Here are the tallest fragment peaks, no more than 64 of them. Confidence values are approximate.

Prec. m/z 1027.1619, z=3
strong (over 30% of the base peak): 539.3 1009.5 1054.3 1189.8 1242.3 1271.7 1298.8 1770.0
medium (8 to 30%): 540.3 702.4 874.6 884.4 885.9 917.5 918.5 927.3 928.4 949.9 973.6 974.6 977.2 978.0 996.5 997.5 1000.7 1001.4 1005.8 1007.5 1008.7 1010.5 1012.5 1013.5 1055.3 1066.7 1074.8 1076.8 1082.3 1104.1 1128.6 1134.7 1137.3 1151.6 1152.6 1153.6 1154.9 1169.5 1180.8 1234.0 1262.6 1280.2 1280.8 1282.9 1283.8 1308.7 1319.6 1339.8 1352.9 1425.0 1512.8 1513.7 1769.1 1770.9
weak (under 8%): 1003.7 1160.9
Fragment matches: 1054.3 y18 2+, 539.3 y5, 1189.8 b22 2+, 973.6 b10, 1005.8 y17 2+, 974.6 b10 iso1, 1425.0 b26 2+, 540.3 y5 iso1, 1169.5 y20 2+, 1234.0 y21 2+, 702.4 y6, 917.5 y8, 1008.7 b19 2+, 1339.8 y23 2+, 884.4 y15 2+, 977.2 y16 2+, 874.6 b9, 1151.6 y10, 1082.3 b20 2+, 1134.7 y10-NH3, 1319.6 b24 2+, 1280.8 y11, 918.5 y8 iso1, 1160.9 y20-NH3 2+
Proposed sequence: SGDAAIVEMVPGK[Carbamidomethyl]PMC[Carbamidomethyl]VESFSQYPPLGR - likely; SGDAAIVEMVPGKPM[Carbamidomethyl]C[Carbamidomethyl]VESFSQYPPLGR - long shot
Too few site-determining ions to place the modification firmly.
Precursor neutral mass: 3078.464 Da

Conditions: In terms of species, the sample is from Mus musculus. Experimental condition: strain: C57BL/6J; material: soleus muscle; treatment: hypergravity. Digestion of the proteins employed trypsin. The mass spectrometer was LTQ Orbitrap Elite. Low-resolution MS/MS; allow 0.5 m/z on fragment masses.